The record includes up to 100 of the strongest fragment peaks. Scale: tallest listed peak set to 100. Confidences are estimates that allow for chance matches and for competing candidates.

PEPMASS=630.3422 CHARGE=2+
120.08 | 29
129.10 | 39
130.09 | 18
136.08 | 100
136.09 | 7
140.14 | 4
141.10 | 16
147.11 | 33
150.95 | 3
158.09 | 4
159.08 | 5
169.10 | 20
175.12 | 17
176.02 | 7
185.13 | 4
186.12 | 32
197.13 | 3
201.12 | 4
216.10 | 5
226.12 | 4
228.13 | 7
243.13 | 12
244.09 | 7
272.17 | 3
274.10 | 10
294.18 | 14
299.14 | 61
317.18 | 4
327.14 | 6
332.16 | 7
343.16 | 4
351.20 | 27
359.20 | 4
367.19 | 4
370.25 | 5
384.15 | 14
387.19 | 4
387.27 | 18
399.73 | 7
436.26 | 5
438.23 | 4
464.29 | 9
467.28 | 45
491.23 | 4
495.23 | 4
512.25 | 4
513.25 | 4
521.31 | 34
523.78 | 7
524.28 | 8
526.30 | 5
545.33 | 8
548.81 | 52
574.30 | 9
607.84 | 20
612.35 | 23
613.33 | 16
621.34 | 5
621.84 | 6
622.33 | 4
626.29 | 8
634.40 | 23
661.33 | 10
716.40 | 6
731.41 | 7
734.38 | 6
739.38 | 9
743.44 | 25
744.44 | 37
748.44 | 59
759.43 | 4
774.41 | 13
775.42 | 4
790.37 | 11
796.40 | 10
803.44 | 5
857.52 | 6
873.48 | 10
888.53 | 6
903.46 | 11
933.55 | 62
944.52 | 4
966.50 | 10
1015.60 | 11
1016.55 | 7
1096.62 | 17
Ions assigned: immonium F = 120.08, y1-H2O = 129.10, y1-NH3 = 130.09, immonium Y = 136.08, y1 = 147.11, internal NI = 228.13, y2 = 294.18, a2 = 299.14, b2 = 327.14, y3 = 351.20, y4 = 464.29, y8++ = 467.28, b3-NH3 = 495.23, b3 = 512.25, y5 = 521.31, y9++ = 548.81, precursor-H2O++ = 621.34, precursor-NH3++ = 621.84, b4 = 626.29, y6 = 634.40, y7-NH3 = 731.41, b5 = 739.38, y7 = 748.44, b6 = 796.40, y8 = 933.55, b8 = 966.50, y9 = 1096.62
Peptide: YYK(+57.02)NIGLGFK
Reliability: 0.90
Mods: carbamidomethylation on K3 | Elemental formula: C61H90N14O15 | Mass error: -0.9 ppm | Share of listed intensity explained: 57% | Protein: Small ribosomal subunit protein uS17 (RPS11, P62280) | Protein's organism: Homo sapiens | Precursor neutral mass: 1258.670 Da | Residues the ladder does not order: none

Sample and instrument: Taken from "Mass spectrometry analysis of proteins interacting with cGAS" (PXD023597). The sample was sourced from Homo sapiens. Conditions of this sample: strain: HEK293A; material: cell lysate immunoprecipitate; extract: S-protein agarose pull-down, SDS-PAGE gel slices, trypsin digest. Digest: trypsin. How were the spectra acquired? On LTQ Orbitrap Elite, using HCD.